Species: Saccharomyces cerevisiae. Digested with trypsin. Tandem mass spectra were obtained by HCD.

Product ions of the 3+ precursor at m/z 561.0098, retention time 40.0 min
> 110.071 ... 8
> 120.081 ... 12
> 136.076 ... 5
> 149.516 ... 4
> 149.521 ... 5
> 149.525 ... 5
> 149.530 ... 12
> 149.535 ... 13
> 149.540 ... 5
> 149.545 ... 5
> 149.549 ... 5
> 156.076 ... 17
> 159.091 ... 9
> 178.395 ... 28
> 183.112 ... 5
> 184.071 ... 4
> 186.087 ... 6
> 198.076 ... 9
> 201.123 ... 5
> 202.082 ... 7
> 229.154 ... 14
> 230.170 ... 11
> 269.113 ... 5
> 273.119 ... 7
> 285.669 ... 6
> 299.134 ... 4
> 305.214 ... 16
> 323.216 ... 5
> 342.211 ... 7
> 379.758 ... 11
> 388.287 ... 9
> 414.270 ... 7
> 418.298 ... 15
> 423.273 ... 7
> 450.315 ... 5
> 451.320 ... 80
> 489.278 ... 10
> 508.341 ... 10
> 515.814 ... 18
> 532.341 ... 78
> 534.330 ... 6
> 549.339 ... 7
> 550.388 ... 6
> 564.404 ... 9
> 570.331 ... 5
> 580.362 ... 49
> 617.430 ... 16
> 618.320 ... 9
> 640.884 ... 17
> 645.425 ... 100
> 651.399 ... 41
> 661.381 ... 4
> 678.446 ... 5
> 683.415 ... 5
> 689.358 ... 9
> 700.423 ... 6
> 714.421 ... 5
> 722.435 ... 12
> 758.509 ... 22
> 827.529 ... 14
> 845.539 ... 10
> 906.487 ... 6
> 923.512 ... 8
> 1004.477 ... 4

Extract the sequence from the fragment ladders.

For the precursor at m/z 561.0098 in charge state 3+, the neutral mass is 1680.008 Da.

y series read C-terminus first; origin at water plus a proton (19.018):
y1 451.320: +432.302 = K(+304.21)
y2 580.362: +129.042 = E
y3 651.399: +71.037 = A
y4 722.435: +71.036 = A
y6 923.512: +201.077 = a gap that could be N + S
Interval from the last y ion to the full peptide (MH+): 757.50 = an unresolved gap

Start at 1.007 (a proton) and follow the b series from the N-terminus:
b1 418.298: +417.291 = L/I with the terminal +304.21
b2 532.341: +114.043 = N
b3 645.425: +113.084 = L/I
b4 758.509: +113.084 = L/I
b5 845.539: +87.030 = S

Across the two ladders, b 845.539 to the complement of y 722.435: 114.05 = N

Result: [TMTpro]-LNILSNAAEK[TMTpro], 1680.007 Da (calculated). The ladders do not distinguish L from I.

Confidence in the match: almost certain, 99%
Fragment annotation:
183.112: int LS-H2O
184.071: int SN-H2O
186.087: int NA
201.123: int LS
202.082: int SN
273.119: int SNA
305.214: intact tag
418.298: b1
451.320: y1
532.341: b2
580.362: y2
617.430: a3
645.425: b3
651.399: y3
722.435: y4
758.509: b4
827.529: b5-H2O
845.539: b5
906.487: y6-NH3
923.512: y6